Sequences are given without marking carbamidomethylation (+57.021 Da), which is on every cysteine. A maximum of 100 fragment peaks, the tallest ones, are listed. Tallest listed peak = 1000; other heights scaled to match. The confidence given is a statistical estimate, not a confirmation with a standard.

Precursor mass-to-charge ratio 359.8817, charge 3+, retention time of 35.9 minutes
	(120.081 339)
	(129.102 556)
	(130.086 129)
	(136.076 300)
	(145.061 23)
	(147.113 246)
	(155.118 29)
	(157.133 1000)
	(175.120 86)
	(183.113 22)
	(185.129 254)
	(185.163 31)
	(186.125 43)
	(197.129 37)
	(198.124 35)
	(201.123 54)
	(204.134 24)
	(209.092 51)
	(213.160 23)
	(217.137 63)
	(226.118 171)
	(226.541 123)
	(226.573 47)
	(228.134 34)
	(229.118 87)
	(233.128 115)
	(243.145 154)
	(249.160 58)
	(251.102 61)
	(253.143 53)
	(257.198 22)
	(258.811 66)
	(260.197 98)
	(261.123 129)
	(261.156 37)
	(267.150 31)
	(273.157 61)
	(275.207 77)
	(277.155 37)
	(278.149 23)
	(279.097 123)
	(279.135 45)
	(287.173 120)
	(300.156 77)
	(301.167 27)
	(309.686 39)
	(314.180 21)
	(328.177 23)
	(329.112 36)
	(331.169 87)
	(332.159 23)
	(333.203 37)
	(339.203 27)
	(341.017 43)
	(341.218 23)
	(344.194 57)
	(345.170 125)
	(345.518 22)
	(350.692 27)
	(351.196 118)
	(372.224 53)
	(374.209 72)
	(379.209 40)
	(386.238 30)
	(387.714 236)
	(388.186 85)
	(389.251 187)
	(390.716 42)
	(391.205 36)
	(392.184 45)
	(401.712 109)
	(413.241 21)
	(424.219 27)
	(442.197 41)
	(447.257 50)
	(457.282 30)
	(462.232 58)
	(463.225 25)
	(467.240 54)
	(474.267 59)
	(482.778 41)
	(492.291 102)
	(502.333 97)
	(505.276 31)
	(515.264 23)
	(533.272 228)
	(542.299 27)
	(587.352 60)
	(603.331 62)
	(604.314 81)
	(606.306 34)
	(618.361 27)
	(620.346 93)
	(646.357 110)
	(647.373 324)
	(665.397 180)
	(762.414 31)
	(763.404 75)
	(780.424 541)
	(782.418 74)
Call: IAIDYINKK 99%
Elemental formula: C50H84N12O14; Monoisotopic mass: 1076.6230 Da; Share of listed intensity explained: 43%; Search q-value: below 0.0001; From protein: FAD:protein FMN transferase (Ferpe_1092, H9UCF4); Location: 170-178; Organism: Fervidobacterium pennivorans; Measured neutral mass: 1076.623 Da
Assignments:
mz,ion
129.102,y1-H2O
130.086,y1-NH3
136.076,Imm-Y
147.113,y1
157.133,a2
185.129,b2
257.198,y2-H2O
275.207,y2
300.156,int(AID)
333.203,y5^2
372.224,y3-NH3
389.251,y3
390.716,y6^2
392.184,int(IDY)
413.241,b4
447.257,y7^2
474.267,y8-NH3^2
482.778,y8^2
502.333,y4
665.397,y5
762.414,y6-H2O
763.404,y6-NH3
780.424,y6

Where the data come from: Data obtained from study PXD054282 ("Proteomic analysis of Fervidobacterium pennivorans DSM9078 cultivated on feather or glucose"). The sample was sourced from Fervidobacterium pennivorans DSM 9078. Recorded for this sample: strain: DSM 9078; genome: CP003260. Digested with trypsin. Instrument used: Orbitrap Exploris 480.